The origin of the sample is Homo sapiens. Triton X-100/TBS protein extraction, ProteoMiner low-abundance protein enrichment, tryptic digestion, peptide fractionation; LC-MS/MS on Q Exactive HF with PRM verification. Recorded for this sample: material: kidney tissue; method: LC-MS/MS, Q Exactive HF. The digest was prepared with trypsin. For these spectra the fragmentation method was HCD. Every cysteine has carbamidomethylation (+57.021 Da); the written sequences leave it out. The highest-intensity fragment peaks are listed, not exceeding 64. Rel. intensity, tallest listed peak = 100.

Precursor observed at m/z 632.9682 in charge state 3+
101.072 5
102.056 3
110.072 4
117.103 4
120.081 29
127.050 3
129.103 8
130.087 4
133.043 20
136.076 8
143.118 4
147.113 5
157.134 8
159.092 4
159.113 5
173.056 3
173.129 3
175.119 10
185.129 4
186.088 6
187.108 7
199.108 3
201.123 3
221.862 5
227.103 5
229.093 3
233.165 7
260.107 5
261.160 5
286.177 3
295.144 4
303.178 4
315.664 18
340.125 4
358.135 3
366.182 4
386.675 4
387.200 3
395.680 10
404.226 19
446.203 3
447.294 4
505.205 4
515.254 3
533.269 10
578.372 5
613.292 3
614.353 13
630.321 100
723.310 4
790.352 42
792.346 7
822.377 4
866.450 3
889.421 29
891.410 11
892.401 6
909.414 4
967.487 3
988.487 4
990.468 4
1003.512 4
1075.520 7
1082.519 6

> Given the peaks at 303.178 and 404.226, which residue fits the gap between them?
gap=101.048; residue=threonine (T); residue mass=101.048

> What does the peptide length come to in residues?
The peptide is 18 residues long.

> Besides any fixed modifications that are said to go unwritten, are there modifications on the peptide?
No modification to report.

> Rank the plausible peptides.
1. GDGQFFAVSVVCPETGAR, probability 99%

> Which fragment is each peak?
* 101.072 = imm(Q)
* 102.056 = imm(E)
* 120.081 = imm(F)
* 133.043 = imm(C(cam))
* 159.113 = internal VS-CO
* 173.056 = b2+
* 175.119 = y1+
* 186.088 = internal GQ
* 187.108 = internal VS
* 199.108 = internal PE-CO
* 227.103 = internal PE
* 260.107 = internal VC
* 286.177 = internal VSV
* 295.144 = internal FF
* 303.178 = y3+
* 315.664 = y6++
* 340.125 = b4-H2O+
* 358.135 = b4+
* 366.182 = internal FFA
* 386.675 = y7-H2O++
* 387.200 = y4-NH3+
* 395.680 = y7++
* 404.226 = y4+
* 505.205 = b5+
* 515.254 = y5-H2O+
* 533.269 = y5+
* 613.292 = y6-NH3+
* 630.321 = y6+
* 723.310 = b7+
* 790.352 = y7+
* 822.377 = b8+
* 889.421 = y8+
* 909.414 = b9+
* 988.487 = y9+
* 990.468 = b10-H2O+
* 1075.520 = y10+

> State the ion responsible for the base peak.
Peak m/z 630.321 -> y6+: the last 6 residues (PETGAR), charge 1+.

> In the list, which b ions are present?
b2, b4, b5, b7, b8 and b9.